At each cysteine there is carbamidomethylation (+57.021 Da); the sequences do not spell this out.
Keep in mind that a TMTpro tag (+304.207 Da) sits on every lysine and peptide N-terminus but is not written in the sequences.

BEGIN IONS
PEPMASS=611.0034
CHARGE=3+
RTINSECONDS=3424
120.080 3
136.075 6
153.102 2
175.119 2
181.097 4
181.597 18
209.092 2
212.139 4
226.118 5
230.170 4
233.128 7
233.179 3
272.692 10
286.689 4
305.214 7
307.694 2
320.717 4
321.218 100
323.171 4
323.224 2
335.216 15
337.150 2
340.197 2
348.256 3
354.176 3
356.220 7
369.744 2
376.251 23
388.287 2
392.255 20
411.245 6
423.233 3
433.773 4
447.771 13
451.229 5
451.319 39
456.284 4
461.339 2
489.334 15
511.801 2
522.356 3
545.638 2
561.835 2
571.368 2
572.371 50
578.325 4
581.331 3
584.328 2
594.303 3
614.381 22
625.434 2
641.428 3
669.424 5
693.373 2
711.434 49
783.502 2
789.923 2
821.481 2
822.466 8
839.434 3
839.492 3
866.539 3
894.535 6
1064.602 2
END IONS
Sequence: AIT(ph)PPQQPYK
Match confidence: near certain
Formula: C69[13C]14H134N15[15N]4O24P
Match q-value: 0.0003
Measured neutral mass: 1829.988 Da
Fragment ions: y1 451.319 | y2 614.381 | y2(2+) 307.694 | y3 711.434 | y3(2+) 356.220 | y4 839.492 | y6 1064.602 | y7(2+) 581.331 | b1 376.251 | b2 489.334 | y4-H2O 821.481 | y4-NH3 822.466 | b3-H3PO4 572.371 | b4-H3PO4 669.424 | b6-H3PO4 894.535 | a1 348.256 | a2 461.339 | internal PQ 226.118 | internal PPQ 323.171 | internal PQQ 354.176 | internal PPQQ 451.229 | Y immonium 136.075 | cleaved tag 305.214

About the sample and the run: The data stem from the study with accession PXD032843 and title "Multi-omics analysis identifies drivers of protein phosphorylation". The sample originates from Mus musculus. Sample conditions: strain: Collaborative Cross strains (mixed in multiplex); material: heart; treatment: fasted 6 hours; extract: Fe-NTA phosphopeptide enrichment; multiplexed samples: male and female mice of 58 Collaborative Cross strains plus pooled reference. Protein digestion was performed with trypsin. The experiment used HCD for fragmentation.